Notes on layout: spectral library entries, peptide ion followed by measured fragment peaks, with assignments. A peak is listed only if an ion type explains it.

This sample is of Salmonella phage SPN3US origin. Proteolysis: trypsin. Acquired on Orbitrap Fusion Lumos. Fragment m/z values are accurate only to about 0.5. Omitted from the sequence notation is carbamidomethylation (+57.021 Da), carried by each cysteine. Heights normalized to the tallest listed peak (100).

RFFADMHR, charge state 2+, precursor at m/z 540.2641
110.13/32 (Imm-H)
120.13/60 (Imm-F)
129.14/47 (a1)
175.13/85 (y1)
294.22/36 (y2-H2O)
443.20/95 (y3)
451.25/89 (b3)
522.36/43 (b4)
531.14/22 (parent-H2O(2+))
620.23/23 (b5-NH3)
637.27/100 (b5)
768.27/24 (b6)
776.25/17 (y6)
877.35/17 (a7)
905.35/31 (b7)
923.30/32 (y7)
Conf.: very high

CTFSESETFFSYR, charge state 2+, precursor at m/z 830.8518
120.11/68 (Imm-F)
136.16/39 (Imm-Y)
175.12/90 (y1)
234.08/77 (a2)
244.11/86 (b2-H2O)
262.05/84 (b2)
391.12/74 (b3-H2O)
409.20/40 (b3)
425.19/37 (y3)
572.26/41 (y4)
719.28/45 (y5)
820.29/61 (y6)
821.86/95 (parent-H2O(2+))
949.41/48 (y7)
1036.33/100 (y8)
1165.44/45 (y9)
1252.49/80 (y10)
1399.49/30 (y11)
Conf.: very high

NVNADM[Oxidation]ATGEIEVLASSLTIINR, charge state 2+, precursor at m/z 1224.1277
175.12/97 (y1)
402.16/100 (y3)
515.24/54 (y4)
616.34/44 (y5)
729.37/47 (y6)
816.28/55 (b8-NH3 or y7)
903.46/61 (y8)
974.46/79 (y9)
1087.63/51 (y10)
Conf.: very high

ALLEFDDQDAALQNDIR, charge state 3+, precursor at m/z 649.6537
120.15/9 (Imm-F)
157.19/43 (a2 or y1-H2O)
175.15/17 (y1)
185.09/42 (b2)
288.25/69 (y2)
298.24/21 (b3)
323.21/6 (y5(2+))
379.70/7 (y6(2+))
403.23/11 (y3)
427.26/20 (b4)
517.27/47 (y4)
574.31/10 (b5)
627.31/8 (y5-H2O)
628.30/18 (y5-NH3)
645.38/100 (y5)
646.35/8 (y5 13C)
689.40/7 (b6)
758.40/72 (y6)
759.35/7 (y6 13C)
804.39/7 (b7)
821.41/7 (b15-H2O(2+))
829.44/67 (y7)
900.51/21 (y8)
1015.42/15 (y9)
1047.43/15 (b9)
1118.46/6 (b10)
Conf.: very high